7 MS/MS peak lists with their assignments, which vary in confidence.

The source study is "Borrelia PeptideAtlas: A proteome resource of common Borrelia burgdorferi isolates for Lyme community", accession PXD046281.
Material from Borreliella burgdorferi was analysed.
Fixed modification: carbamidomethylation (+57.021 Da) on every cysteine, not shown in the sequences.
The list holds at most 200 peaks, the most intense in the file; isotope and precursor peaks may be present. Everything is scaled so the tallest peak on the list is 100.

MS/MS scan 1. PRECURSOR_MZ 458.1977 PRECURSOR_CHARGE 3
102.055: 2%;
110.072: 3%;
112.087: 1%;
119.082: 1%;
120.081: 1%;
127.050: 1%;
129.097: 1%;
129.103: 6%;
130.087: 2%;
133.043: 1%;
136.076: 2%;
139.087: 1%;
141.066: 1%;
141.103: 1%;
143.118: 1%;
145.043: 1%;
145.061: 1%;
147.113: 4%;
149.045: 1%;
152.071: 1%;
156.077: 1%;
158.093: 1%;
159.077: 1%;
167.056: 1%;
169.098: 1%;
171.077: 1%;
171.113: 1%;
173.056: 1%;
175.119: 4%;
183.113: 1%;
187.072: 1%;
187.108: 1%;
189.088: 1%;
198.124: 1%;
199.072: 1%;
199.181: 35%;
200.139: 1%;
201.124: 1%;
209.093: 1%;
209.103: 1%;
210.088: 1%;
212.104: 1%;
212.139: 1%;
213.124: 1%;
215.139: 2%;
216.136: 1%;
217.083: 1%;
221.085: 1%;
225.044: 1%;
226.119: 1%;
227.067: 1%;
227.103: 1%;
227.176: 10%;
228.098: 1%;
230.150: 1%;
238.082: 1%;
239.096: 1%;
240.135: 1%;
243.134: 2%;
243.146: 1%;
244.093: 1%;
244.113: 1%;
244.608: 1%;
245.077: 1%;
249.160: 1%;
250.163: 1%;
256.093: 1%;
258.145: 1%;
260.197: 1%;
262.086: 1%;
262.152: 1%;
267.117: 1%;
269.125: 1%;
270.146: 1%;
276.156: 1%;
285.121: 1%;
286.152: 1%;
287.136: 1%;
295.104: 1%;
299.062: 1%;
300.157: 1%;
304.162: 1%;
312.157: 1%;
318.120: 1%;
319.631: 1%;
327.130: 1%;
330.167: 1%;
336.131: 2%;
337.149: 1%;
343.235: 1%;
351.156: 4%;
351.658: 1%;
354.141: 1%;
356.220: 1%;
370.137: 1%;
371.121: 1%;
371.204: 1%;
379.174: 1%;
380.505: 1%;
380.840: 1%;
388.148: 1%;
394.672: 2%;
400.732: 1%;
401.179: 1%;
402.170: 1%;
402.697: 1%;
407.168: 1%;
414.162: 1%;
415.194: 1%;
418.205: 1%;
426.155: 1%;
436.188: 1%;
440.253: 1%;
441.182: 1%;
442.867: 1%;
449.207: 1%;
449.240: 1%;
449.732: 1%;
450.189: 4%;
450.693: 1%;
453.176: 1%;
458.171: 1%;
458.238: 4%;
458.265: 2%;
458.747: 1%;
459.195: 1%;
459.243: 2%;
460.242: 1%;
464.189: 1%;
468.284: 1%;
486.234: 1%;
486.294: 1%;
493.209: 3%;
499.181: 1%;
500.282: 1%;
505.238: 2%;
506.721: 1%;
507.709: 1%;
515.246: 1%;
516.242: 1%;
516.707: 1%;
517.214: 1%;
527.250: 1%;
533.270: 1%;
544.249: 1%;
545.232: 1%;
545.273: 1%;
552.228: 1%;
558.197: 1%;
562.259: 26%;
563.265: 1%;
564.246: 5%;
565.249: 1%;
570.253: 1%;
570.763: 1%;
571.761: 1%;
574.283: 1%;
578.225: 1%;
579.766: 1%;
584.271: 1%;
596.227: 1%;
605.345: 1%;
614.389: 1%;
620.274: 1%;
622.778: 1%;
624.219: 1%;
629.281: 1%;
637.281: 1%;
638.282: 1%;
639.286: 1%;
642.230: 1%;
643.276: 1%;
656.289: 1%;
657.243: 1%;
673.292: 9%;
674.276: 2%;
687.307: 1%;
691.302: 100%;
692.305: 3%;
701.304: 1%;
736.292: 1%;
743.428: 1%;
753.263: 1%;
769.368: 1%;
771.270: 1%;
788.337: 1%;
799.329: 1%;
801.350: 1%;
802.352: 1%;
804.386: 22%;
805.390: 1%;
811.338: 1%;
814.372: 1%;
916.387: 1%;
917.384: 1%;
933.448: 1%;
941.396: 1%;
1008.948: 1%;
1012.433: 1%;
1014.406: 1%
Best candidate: ITKN(+0.98)GS(+79.97)WENN(+0.98)K
Confidence: 75%
Other candidates: ITKN(+0.98)GS(+79.97)WEN(+0.98)NK (prob. 20%)
Annotation (top candidate):
  691.302 y5
  673.292 y5-18
  129.103 y1-18
  147.113 y1
  692.305 y5 M+1
  130.087 y1-17
  674.276 y5-17
  215.139 b2
  102.055 E immonium
  230.150 int TK
  258.145 b5^2
  343.235 b3
  440.253 b4-18
  244.093 int EN
  337.149 y5-18^2
  173.056 int N(+0.98)G
  244.113 y4-18^2
  212.139 int TK-18
  145.061 int N(+0.98)G-28

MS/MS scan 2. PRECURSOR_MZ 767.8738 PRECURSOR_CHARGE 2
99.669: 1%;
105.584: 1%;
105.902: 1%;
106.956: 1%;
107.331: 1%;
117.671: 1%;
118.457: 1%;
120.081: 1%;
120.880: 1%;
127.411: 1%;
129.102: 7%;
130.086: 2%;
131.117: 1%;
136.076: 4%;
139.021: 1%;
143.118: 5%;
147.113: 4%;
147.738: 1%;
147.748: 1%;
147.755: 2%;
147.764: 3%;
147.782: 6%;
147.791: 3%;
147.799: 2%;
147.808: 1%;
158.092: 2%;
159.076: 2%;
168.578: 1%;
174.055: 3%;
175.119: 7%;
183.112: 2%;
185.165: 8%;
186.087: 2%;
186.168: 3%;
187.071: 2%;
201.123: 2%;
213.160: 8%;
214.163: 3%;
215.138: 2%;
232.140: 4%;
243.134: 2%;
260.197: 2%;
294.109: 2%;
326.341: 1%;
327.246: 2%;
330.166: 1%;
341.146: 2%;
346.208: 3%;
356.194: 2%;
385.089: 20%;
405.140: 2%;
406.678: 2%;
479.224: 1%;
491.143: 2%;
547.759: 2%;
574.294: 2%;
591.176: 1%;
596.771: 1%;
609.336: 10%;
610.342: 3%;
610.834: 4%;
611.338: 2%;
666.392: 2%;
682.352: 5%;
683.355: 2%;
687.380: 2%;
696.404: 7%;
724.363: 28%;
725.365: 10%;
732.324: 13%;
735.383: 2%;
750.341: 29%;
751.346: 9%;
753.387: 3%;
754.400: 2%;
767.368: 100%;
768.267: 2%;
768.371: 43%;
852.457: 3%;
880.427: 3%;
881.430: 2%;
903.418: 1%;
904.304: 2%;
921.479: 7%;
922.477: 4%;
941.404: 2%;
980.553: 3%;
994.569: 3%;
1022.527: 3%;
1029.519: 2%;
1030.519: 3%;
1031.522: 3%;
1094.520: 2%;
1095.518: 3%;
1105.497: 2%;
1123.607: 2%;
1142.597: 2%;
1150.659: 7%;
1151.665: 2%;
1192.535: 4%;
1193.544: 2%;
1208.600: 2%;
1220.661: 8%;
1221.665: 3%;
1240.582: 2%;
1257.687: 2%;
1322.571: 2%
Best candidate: unassigned

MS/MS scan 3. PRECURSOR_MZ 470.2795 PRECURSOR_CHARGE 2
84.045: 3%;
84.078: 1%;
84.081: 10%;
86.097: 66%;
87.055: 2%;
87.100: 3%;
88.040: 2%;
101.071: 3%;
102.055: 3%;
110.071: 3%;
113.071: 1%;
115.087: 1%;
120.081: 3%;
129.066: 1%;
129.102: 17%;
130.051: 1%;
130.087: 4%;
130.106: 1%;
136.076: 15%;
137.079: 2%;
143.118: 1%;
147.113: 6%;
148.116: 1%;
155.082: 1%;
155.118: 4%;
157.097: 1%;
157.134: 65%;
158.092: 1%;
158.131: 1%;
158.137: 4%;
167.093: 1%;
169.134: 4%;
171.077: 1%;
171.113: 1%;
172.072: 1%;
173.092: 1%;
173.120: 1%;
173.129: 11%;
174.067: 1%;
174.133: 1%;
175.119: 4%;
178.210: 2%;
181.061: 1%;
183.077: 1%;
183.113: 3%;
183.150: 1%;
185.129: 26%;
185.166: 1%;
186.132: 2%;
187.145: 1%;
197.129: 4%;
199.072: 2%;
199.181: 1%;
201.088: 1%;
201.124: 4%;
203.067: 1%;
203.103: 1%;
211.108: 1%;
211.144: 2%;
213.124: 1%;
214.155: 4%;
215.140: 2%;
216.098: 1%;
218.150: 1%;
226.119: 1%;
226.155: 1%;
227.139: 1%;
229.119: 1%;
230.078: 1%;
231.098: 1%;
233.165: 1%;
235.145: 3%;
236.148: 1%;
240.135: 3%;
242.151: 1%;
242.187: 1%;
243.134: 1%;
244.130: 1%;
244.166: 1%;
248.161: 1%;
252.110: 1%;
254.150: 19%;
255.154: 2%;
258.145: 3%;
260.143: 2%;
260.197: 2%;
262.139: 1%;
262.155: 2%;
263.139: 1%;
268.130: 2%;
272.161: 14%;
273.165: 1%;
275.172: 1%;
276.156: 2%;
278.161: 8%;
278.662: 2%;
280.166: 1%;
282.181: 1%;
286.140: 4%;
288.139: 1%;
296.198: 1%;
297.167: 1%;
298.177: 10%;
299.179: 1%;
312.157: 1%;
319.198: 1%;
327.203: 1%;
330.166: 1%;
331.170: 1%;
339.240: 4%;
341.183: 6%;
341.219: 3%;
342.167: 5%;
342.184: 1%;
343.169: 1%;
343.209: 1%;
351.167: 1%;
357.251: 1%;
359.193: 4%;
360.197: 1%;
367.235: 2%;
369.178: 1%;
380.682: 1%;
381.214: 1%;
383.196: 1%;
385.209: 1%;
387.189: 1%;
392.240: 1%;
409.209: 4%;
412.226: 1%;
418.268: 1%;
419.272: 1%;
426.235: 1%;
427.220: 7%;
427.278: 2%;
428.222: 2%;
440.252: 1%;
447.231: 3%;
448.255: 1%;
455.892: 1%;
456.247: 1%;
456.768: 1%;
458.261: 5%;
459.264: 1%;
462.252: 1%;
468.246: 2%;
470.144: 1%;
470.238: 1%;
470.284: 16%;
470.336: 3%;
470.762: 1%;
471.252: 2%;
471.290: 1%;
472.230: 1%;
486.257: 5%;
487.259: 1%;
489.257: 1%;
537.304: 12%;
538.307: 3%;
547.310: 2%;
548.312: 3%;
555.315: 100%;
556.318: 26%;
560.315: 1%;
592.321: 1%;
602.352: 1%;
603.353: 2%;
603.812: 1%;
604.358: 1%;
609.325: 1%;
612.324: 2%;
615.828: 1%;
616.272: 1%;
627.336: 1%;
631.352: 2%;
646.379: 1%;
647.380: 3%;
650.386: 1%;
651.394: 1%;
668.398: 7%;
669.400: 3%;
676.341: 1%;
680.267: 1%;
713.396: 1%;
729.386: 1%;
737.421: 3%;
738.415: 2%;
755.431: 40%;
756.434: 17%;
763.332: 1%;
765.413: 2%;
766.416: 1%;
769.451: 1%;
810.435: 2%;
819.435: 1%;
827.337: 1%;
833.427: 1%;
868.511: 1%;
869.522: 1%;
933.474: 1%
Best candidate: no reliable match

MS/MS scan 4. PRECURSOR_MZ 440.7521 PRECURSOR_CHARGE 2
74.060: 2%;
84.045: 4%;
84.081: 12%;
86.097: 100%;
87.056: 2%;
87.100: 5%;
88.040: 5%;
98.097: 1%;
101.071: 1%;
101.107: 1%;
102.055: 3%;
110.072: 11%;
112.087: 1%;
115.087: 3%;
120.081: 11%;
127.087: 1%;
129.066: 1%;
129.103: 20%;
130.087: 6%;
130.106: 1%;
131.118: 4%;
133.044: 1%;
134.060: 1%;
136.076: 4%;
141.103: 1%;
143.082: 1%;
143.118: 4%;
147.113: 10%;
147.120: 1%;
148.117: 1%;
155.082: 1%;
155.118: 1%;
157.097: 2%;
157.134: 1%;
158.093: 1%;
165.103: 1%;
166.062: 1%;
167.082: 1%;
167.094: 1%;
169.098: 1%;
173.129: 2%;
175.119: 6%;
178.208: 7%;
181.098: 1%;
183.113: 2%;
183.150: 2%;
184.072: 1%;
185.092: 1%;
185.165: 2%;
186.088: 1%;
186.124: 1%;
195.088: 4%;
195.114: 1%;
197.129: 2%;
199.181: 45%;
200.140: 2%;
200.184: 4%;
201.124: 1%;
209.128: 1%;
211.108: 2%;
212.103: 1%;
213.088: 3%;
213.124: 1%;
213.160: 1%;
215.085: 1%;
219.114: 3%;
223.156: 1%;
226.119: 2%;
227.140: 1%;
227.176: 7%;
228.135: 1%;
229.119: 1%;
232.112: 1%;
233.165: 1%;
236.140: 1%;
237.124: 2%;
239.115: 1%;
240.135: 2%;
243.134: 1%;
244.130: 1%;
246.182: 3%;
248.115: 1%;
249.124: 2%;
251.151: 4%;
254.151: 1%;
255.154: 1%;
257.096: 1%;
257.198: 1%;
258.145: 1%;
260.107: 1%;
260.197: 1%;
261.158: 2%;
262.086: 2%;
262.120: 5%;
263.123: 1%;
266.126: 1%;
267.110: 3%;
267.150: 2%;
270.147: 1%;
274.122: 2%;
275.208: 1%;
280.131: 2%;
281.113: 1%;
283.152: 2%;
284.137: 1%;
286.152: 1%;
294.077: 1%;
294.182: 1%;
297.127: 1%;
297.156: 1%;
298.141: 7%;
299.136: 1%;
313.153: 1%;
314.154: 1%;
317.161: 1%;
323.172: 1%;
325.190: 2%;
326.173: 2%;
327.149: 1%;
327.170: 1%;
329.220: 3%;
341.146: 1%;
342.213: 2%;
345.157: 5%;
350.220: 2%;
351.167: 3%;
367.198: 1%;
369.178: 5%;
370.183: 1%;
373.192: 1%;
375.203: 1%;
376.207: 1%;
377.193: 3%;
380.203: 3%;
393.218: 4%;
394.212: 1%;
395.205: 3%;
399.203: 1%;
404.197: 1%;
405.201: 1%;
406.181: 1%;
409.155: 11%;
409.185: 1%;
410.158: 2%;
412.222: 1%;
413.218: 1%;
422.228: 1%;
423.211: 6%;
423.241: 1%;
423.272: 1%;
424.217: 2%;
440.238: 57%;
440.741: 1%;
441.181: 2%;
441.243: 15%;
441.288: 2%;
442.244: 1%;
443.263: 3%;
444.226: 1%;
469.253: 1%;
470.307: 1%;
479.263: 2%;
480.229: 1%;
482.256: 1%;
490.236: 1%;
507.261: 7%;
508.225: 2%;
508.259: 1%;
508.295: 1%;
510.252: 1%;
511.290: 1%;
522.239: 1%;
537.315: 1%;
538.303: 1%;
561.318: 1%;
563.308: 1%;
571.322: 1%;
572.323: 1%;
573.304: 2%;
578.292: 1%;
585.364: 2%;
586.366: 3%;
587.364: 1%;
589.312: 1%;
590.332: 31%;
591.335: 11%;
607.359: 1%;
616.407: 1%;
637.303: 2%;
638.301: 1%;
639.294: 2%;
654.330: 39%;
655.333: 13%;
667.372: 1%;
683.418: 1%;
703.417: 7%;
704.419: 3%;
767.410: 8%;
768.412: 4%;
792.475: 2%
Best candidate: LIFNM(+15.99)VK
Confidence: 99%
Annotation:
  86.097 L/I immonium
  199.181 a2
  654.330 y5
  590.332 y5-64
  129.103 y1-18
  655.333 y5 M+1
  84.081 K-17 immonium
  409.155 int FNM(+15.99)
  591.335 y5-64 M+1
  120.081 F immonium
  147.113 y1
  767.410 y6
  227.176 b2
  507.261 y4
  703.417 y6-64
  130.087 y1-17
  262.120 int FN
  87.100 L/I immonium M+1
  393.218 y3
  768.412 y6 M+1
  200.184 a2 M+1
  246.182 y2
  704.419 y6-64 M+1
  329.220 y3-64
  443.263 y4-64
  637.303 y5-17
  261.158 int IF
  410.158 int FNM(+15.99) M+1
  508.225 int FNM(+15.99)V
  262.086 int NM(+15.99)
  87.056 N immonium
  233.165 int IF-28
  375.203 y3-18
  571.322 b5-64
  522.239 int IFNM(+15.99)
  263.123 int FN M+1
  490.236 y4-17
  508.259 y4 M+1
  130.106 y1-18 M+1
  101.107 K immonium
  638.301 y5-17 M+1
  148.117 y1 M+1
  572.323 b5-64 M+1

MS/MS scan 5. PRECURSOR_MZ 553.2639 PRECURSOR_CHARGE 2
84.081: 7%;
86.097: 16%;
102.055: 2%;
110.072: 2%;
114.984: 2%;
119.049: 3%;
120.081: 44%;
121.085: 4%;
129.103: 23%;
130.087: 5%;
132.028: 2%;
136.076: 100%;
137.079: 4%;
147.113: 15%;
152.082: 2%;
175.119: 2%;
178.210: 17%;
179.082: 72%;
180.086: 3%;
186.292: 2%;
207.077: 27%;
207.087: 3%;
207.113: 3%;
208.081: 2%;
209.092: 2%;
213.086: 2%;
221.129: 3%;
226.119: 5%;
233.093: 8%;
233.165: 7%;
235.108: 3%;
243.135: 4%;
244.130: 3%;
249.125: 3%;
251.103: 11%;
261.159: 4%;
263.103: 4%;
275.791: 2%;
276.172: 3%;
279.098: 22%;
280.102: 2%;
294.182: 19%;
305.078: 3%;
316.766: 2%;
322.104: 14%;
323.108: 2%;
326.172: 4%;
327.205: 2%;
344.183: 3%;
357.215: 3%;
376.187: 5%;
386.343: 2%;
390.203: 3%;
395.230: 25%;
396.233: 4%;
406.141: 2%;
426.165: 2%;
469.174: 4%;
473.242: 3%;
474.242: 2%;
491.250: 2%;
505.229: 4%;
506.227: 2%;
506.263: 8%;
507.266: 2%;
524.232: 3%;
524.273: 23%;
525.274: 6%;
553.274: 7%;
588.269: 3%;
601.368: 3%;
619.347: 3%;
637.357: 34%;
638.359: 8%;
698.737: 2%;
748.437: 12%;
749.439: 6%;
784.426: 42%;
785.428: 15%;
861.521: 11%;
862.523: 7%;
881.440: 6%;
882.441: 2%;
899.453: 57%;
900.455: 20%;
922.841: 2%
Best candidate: (+42.01)-YDFLETFK selected as M+1
Confidence: 90%
Annotation:
  136.076 Y immonium
  899.453 y7
  120.081 F immonium
  784.426 y6
  637.357 y5
  395.230 y3
  524.273 y4
  129.103 y1-18
  900.455 y7 M+1
  294.182 y2
  86.097 L/I immonium
  147.113 y1
  785.428 y6 M+1
  506.263 y4-18
  638.359 y5 M+1
  84.081 K-17 immonium
  233.165 int FL-28
  525.274 y4 M+1
  881.440 y7-18
  130.087 y1-17
  376.187 int DFL
  137.079 Y immonium M+1
  263.103 int DF
  396.233 y3 M+1
  243.135 int LE
  326.172 int LET-18
  121.085 F immonium M+1
  261.159 int FL
  505.229 int DFLE
  276.172 y2-18
  344.183 int LET
  235.108 int DF-28
  619.347 y5-18
  390.203 int FLE
  221.129 int TF-28
  249.125 int TF
  491.250 int FLET
  882.441 y7-18 M+1
  507.266 y4-18 M+1
  506.227 int DFLE M+1
  102.055 E immonium

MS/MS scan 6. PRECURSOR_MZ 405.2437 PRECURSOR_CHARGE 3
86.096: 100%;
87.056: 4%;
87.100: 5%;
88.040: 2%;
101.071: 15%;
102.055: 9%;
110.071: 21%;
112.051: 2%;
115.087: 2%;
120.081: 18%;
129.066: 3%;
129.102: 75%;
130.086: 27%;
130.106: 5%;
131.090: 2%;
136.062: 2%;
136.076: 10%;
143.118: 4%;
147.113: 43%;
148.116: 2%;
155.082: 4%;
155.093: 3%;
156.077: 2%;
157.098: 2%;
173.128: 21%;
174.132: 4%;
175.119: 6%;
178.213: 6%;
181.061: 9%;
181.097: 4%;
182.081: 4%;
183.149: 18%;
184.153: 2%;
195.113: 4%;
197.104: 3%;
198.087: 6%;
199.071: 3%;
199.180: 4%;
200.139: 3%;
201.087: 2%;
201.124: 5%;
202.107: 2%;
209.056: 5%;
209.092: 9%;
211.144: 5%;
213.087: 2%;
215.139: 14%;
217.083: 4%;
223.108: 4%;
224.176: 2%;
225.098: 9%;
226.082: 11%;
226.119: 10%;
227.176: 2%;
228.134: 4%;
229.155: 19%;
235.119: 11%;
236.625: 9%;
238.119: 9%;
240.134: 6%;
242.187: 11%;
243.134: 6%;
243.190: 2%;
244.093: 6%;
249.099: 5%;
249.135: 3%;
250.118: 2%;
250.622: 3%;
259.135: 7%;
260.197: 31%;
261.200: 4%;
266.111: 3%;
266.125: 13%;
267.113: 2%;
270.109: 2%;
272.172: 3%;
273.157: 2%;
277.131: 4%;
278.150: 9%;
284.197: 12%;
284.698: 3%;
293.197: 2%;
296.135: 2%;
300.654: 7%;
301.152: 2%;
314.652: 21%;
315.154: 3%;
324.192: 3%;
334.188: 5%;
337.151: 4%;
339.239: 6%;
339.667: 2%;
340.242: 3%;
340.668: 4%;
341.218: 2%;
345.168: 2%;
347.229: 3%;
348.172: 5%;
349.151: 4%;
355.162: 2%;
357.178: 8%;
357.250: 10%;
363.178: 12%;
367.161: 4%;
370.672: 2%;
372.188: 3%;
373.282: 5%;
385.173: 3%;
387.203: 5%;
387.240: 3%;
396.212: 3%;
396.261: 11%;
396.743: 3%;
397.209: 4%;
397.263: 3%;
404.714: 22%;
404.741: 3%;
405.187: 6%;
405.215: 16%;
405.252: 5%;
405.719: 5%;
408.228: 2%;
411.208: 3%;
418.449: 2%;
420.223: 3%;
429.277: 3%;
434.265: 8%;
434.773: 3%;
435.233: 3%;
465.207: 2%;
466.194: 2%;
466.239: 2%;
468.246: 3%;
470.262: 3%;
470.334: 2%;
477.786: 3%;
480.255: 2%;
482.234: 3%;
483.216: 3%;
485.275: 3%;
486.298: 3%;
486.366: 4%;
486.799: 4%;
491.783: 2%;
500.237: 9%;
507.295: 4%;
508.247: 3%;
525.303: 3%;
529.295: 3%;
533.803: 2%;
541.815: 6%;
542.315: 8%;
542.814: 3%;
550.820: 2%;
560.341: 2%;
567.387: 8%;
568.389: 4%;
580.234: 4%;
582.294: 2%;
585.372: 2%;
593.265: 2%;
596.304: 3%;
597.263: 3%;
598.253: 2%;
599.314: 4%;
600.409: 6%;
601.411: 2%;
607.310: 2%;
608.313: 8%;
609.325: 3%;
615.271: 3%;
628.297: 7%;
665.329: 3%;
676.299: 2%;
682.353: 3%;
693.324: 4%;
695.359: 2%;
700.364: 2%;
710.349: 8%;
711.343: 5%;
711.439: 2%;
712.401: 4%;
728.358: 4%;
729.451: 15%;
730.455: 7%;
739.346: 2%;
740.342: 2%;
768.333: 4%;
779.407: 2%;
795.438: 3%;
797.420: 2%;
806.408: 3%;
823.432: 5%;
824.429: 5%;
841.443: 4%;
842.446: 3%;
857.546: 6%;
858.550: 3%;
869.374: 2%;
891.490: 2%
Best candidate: N(+0.98)QLKILNEKL
Confidence: 85%
Other candidates: NQ(+0.98)LKILNEKL (prob. 15%)
Annotation (top candidate):
  86.096 L/I immonium
  260.197 y2
  729.451 y6
  101.071 Q immonium
  226.082 b2-18
  242.187 y2-18
  102.055 E immonium
  357.178 b3
  542.315 b9^2 M+1
  730.455 y6 M+1
  857.546 y7
  541.815 b9^2
  244.093 b2
  87.100 L/I immonium M+1
  87.056 N immonium
  261.200 y2 M+1
  542.814 b9^2 M+2
  470.262 int ILNE
  468.246 b4-17
  858.550 y7 M+1
  485.275 b4
  372.188 int NEK
  429.277 y7^2
  341.218 int ILN
  243.190 y2-18 M+1
  88.040 a1
  711.439 b6

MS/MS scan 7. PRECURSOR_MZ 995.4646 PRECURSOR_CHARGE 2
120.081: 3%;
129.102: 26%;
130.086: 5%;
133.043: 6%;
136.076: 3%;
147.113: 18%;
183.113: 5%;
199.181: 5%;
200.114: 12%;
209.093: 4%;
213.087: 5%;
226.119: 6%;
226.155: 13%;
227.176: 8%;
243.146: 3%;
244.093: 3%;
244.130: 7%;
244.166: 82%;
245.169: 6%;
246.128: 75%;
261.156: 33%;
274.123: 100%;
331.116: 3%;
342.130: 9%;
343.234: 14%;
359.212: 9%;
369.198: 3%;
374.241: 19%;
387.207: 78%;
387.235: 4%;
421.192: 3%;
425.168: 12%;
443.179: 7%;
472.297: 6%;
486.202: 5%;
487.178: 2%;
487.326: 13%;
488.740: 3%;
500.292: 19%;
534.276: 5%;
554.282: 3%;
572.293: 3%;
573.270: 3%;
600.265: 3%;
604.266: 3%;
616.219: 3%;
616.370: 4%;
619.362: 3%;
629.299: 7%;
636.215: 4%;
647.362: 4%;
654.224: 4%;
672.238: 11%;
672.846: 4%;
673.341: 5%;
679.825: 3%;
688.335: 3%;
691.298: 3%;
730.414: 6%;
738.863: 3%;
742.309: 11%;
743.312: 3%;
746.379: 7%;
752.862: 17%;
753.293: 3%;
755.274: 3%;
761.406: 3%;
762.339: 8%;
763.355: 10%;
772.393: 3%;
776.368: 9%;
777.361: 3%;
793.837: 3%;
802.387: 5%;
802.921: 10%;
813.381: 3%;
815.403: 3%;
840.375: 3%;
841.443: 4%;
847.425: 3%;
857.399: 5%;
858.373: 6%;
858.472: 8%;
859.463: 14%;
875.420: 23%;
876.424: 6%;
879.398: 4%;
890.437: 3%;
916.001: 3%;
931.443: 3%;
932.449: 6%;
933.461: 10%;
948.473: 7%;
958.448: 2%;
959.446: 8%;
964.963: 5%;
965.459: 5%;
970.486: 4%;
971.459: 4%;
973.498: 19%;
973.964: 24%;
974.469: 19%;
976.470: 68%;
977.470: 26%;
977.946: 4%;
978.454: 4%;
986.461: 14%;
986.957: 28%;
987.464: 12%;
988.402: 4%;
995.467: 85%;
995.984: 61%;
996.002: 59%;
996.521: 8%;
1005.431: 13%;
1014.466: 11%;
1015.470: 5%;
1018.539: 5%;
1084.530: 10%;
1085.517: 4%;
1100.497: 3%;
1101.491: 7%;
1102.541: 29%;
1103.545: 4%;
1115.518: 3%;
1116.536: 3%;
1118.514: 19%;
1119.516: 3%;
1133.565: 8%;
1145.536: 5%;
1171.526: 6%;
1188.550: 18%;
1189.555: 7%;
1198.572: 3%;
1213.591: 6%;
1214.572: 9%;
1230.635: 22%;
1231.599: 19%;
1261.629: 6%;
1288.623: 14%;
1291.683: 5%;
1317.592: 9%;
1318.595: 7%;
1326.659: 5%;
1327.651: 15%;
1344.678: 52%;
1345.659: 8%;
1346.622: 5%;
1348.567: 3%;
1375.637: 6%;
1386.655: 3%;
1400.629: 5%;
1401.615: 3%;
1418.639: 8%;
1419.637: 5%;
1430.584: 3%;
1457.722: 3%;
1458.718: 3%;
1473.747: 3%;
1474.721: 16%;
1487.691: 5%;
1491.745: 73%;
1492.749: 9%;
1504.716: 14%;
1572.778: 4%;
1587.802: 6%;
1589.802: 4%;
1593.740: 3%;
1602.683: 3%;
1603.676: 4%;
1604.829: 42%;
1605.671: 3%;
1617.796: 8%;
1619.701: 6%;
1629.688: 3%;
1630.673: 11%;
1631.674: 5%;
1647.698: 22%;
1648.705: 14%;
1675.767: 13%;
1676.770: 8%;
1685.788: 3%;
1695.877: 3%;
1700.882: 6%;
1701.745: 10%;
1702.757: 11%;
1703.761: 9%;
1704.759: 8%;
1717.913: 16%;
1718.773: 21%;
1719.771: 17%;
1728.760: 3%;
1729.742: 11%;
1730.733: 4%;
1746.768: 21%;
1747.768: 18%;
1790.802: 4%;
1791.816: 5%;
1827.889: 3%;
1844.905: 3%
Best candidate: no confident match